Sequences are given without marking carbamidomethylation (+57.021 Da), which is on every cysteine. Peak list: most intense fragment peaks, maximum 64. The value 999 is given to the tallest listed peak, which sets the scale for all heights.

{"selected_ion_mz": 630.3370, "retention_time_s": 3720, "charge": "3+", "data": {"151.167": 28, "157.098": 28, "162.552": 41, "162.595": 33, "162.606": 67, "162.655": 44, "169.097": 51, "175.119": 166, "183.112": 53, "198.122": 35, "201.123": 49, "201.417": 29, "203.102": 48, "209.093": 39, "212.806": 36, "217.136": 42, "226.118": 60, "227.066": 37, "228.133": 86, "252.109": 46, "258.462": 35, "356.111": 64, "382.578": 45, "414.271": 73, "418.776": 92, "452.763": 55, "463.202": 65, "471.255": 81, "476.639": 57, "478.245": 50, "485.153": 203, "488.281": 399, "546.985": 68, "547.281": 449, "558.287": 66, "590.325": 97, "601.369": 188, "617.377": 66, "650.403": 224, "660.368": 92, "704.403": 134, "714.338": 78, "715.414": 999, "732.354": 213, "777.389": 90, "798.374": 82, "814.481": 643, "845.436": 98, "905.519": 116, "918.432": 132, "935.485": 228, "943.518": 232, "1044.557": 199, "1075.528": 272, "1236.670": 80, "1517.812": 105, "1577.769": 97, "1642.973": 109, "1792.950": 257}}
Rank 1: IKSNDSSLTEVNLNNIK
Assignment confidence: 0.98
Molecular formula: C79H137N23O30 | Monoisotopic mass: 1887.9902 Da | Cleavages seen: 8 of 16 | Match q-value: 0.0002 | Observed mass: 1887.989 Da | Residues whose order the peaks leave open: I1-D5, N14-K17
Fragment annotation:
183.11 → internal SL-18
201.12 → internal SL
228.13 → internal NL
471.26 → y4-17
488.28 → y4
558.29 → b5
601.37 → y5
714.34 → b7-18
715.41 → y6
732.35 → b7
814.48 → y7
845.44 → b8
943.52 → y8
1044.56 → y9
1075.53 → b10

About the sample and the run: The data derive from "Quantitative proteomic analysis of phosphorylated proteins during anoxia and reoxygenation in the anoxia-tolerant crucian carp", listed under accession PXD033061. Sampled organism(s): Carassius carassius. Recorded for this sample: material: brain; extract: phosphopeptides (TiO2 enrichment). Proteins were digested with trypsin. For these measurements the instrument was Q Exactive.